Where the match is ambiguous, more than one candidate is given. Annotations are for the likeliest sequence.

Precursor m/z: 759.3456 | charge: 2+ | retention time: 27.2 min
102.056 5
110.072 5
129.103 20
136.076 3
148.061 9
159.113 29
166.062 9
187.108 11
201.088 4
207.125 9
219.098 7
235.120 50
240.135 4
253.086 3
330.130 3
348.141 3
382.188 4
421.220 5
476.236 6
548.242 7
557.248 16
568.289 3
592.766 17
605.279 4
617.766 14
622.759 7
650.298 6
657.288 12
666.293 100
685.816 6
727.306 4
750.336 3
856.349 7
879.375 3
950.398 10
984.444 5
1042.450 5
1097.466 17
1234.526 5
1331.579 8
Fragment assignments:
* 148.061 = y(1)
* 219.098 = y(2)
* 348.141 = y(3)
* 476.236 = y(4)
* 605.279 = y(5)
* 950.398 = y(8)
* 1097.466 = y(9)
* 1234.526 = y(10)
* 617.766 = y(10)²⁺
* 1331.579 = y(11)
* 666.293 = y(11)²⁺
* 187.108 = b(2)
* 421.220 = b(4)
* 568.289 = b(5)
* 1042.450 = b(9)
* 650.298 = b(11)²⁺
* 685.816 = b(12)²⁺
* 201.088 = y(2)-H2O
* 330.130 = y(3)-H2O
* 657.288 = y(11)-H2O²⁺
* 159.113 = a(2)
* 750.336 = prec-H2O²⁺
* 207.125 = internal PH-CO
* 235.120 = internal PH
* 382.188 = internal PHF
* 727.306 = internal PHFSEE
* 102.056 = imm(E)
* 110.072 = imm(H)
Peptide matches:
1. SVPHFSEEEKEAE (99%)
Share of listed intensity explained: 77%
Cleavages seen: 9 of 12
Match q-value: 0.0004
Protein's organism: Mus musculus
Neutral mass: 1516.677 Da
Stretches of unproven order: S1-V2, S6-E8

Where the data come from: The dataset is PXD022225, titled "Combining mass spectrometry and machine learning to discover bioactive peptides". The sample was taken from Mus musculus. Enzyme field: none; sample not digested. Fragmentation method: HCD.